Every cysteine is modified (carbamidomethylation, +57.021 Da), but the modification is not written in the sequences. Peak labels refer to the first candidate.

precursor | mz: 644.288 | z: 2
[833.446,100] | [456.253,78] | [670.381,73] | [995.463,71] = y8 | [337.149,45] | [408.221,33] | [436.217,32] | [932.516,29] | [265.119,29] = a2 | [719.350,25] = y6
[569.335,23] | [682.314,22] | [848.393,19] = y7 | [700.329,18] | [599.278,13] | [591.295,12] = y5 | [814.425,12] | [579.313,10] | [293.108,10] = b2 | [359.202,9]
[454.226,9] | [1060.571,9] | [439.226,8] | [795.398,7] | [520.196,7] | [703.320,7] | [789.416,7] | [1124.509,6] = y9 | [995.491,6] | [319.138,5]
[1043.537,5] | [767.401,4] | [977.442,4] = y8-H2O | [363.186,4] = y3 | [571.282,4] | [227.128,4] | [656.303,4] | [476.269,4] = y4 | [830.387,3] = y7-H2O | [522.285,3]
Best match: YEFEQDLSEK
Conf.: 99%
Lower-ranked matches: none in contention
Mods: none
Calculated mass: 1286.5667 Da
Share of listed intensity explained: 24%
Cleavages seen: 7 of 9
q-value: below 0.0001
Protein: MICOS complex subunit MIC60 (IMMT, F1MXX0)
Location: 491-500
Neutral mass: 1286.561 Da

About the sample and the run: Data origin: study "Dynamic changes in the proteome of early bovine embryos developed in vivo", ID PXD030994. The sample under study is from Bos taurus. Proteolysis was carried out with trypsin. The instrument used was timsTOF Pro.